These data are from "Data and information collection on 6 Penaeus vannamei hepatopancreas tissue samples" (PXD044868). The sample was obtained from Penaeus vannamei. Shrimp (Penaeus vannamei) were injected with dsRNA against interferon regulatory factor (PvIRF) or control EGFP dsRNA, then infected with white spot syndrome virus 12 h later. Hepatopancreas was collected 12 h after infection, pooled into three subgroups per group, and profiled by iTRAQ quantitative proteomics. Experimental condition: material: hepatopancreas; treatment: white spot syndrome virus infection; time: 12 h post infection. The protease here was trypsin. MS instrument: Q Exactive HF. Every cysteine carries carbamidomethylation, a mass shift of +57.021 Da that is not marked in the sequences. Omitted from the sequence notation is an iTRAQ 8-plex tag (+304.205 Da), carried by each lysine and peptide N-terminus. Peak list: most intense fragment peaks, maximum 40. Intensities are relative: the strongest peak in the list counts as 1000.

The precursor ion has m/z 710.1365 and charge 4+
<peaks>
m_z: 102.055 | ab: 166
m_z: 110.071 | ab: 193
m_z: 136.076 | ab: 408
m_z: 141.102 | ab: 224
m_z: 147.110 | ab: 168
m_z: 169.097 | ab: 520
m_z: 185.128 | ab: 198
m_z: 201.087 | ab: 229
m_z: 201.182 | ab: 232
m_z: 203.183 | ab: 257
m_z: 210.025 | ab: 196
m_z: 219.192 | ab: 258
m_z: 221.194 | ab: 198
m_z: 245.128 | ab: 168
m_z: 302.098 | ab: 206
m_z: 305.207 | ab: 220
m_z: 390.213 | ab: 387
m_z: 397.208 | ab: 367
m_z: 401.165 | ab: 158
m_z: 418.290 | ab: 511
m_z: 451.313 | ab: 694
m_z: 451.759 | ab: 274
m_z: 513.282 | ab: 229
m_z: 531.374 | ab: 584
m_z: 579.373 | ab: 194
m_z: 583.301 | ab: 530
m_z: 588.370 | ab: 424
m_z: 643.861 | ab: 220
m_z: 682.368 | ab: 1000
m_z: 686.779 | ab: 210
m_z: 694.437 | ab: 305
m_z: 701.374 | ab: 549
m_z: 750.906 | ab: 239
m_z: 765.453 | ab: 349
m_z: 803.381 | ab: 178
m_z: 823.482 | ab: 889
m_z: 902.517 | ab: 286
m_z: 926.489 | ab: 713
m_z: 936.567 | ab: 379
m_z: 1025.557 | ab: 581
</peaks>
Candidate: YDVPFVLAEVNADVVHWQK, 0.99
Modified residues: only the fixed ones
Chemical formula: C119[13C]14H201N31[15N]2O35
Theoretical neutral mass: 2836.5373 Da
Explained intensity: 40%
Backbone bonds with an ion: 9 of 18
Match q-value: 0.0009
Observed mass: 2836.517 Da
Order not shown by the fragments: Y1-D2, P4-F5, L7-N11, A12-V15
Fragment ions: 451.31 (y(1)); 579.37 (y(2)); 765.45 (y(3)); 902.52 (y(4)); 451.76 (y(4)(2+)); 643.86 (y(8)(2+)); 583.30 (b(2)); 682.37 (b(3)); 926.49 (b(5)); 1025.56 (b(6)); 102.06 (E immonium); 110.07 (H immonium); 136.08 (Y immonium)